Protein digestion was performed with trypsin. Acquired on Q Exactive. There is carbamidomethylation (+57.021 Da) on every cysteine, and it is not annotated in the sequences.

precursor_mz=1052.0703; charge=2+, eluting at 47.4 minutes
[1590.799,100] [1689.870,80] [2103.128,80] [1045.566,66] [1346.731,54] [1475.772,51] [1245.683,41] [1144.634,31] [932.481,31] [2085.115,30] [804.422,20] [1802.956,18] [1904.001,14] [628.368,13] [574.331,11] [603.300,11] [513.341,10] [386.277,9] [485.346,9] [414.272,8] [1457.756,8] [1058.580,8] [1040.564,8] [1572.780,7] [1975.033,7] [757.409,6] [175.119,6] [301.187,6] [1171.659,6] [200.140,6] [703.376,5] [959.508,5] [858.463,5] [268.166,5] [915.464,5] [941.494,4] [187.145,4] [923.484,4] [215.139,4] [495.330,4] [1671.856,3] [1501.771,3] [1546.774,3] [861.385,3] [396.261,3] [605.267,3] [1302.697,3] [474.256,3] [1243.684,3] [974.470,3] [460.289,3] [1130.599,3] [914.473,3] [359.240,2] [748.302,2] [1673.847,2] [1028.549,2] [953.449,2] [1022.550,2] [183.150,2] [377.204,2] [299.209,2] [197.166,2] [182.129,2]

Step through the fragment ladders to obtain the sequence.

A precursor at m/z 1052.0703 with charge 2+ means a neutral mass of 2102.126 Da.

The y ions, taken from the C-terminus, build up from water plus a proton (19.018):
y1 175.119: +156.101 = R
y3 359.240: +184.121 = perhaps A + L/I (order unknown)
y4 460.289: +101.049 = T
y5 574.331: +114.042 = N
y6 703.376: +129.045 = E
y7 804.422: +101.046 = T
y8 932.481: +128.059 = Q
y9 1045.566: +113.085 = L/I
y10 1144.634: +99.068 = V
y11 1245.683: +101.049 = T
y12 1346.731: +101.048 = T
y13 1475.772: +129.041 = E
y14 1590.799: +115.027 = D
y15 1689.870: +99.071 = V
y16 1802.956: +113.086 = L/I
y17 1904.001: +101.045 = T
y18 1975.033: +71.032 = A
Beyond the last y ion, up to the whole peptide (MH+): 128.10 = K

b ions in order from the N-terminus, measured from a proton (1.007):
b2 200.140: +199.133 = perhaps A + K (order unknown)
b3 301.187: +101.047 = T
b4 414.272: +113.085 = L/I
b5 513.341: +99.069 = V
b6 628.368: +115.027 = D
b7 757.409: +129.041 = E
b8 858.463: +101.054 = T
b9 959.508: +101.045 = T
b10 1058.580: +99.072 = V
b11 1171.659: +113.079 = L/I

Result: KATLVDETTVLQTENT(184.121 Da)R, incomplete where a mass is shown. I and L are not distinguished.

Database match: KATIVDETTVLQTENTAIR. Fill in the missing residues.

- AI: calculated 184.121, observed 184.121
Peptide mass: 2102.122 Da (calculated).

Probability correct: 0.99
Annotation: 175.12 = y(1); 182.13 = b(2)-H2O; 187.15 = TI-CO internal; 200.14 = b(2); 215.14 = TI internal; 301.19 = b(3); 359.24 = y(3); 386.28 = a(4); 396.26 = b(4)-H2O; 414.27 = b(4); 460.29 = y(4); 485.35 = a(5); 495.33 = b(5)-H2O; 513.34 = b(5); 574.33 = y(5); 628.37 = b(6); 703.38 = y(6); 757.41 = b(7); 804.42 = y(7); 858.46 = b(8); 914.47 = y(8)-H2O; 915.46 = y(8)-NH3; 932.48 = y(8); 941.49 = b(9)-H2O; 959.51 = b(9); 1040.56 = b(10)-H2O; 1045.57 = y(9); 1058.58 = b(10); 1144.63 = y(10); 1171.66 = b(11); 1245.68 = y(11); 1346.73 = y(12); 1457.76 = y(13)-H2O; 1475.77 = y(13); 1572.78 = y(14)-H2O; 1590.80 = y(14); 1671.86 = y(15)-H2O; 1689.87 = y(15); 1802.96 = y(16); 1904.00 = y(17); 1975.03 = y(18); 2103.13 = precursor